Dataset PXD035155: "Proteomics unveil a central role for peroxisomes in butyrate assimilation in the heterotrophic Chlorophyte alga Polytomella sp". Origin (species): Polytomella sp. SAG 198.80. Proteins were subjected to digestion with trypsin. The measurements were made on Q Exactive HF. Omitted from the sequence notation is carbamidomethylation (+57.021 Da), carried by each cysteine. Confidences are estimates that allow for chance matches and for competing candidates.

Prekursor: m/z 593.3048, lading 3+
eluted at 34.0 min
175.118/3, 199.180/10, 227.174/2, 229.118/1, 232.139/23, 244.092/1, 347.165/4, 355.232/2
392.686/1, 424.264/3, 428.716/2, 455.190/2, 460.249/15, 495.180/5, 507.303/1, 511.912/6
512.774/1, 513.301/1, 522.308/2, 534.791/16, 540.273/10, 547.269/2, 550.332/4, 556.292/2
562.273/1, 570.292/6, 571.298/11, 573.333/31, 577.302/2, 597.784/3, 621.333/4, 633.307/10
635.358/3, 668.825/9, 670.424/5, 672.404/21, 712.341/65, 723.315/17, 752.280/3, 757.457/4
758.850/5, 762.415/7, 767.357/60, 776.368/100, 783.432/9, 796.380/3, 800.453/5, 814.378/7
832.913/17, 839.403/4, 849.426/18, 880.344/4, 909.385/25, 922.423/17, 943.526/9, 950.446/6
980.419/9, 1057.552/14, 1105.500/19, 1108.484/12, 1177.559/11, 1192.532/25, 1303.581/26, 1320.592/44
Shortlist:
#1 LIQSAADEGAQVILDGR and a sodium ion in place of a proton (+21.982 Da), position not fixed by the fragments | high
Protein: methylmalonate-semialdehyde dehydrogenase (CoA acylating) (PPAR00522_LOCUS416, A0A7S0UIT6) | Location: 380-396
Fragment matches:
175.118: y1
199.180: a2
227.174: b2
229.118: internal-LD
232.139: y2
347.165: y3
355.232: b3
460.249: y4
513.301: b5
573.333: y5
597.784: y11 2+
633.307: y12 2+
668.825: y13 2+
672.404: y6
712.341: y14 2+
767.357: y15-H2O 2+
776.368: y15 2+
783.432: y7-NH3
800.453: y7
832.913: y16 2+
1057.552: y10